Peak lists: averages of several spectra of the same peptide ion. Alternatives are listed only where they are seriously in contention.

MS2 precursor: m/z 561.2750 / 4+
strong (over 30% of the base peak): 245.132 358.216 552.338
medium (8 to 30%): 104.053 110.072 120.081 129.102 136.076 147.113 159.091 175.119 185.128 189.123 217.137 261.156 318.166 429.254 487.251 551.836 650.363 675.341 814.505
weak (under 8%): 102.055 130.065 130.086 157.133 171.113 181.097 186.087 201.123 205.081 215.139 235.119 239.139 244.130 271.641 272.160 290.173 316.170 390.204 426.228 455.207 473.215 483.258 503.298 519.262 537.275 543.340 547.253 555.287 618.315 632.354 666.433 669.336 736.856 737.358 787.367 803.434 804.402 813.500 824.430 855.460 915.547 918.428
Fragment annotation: y1 +K at 147.113 | y3 +GG at 261.156 | y4 +E at 390.204 | y5 +P at 487.251 | y5++ at 244.130 | y13++ at 787.367 | b4 at 473.215 | b6 +PV at 669.336 | b12++ at 736.856 | b15+++ +PWP at 618.315 | y1-H2O at 129.102 | y1-NH3 at 130.086 | y5-H2O++ at 235.119 | b4-H2O at 455.207 | b15-NH3++ at 918.428 | imm E at 102.055 | imm M at 104.053 | imm W at 159.091 | b12++ 13C at 737.358
Leading candidate: KC(+57.02)PSPVWM(+15.99)VKDQPWPEGGK - good
Source protein: Universal stress protein E (uspE, P0AAC0) | Protein positions: 137-155 | Protein's organism: Escherichia coli

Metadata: Sample: Escherichia coli. Fragmentation type: HCD.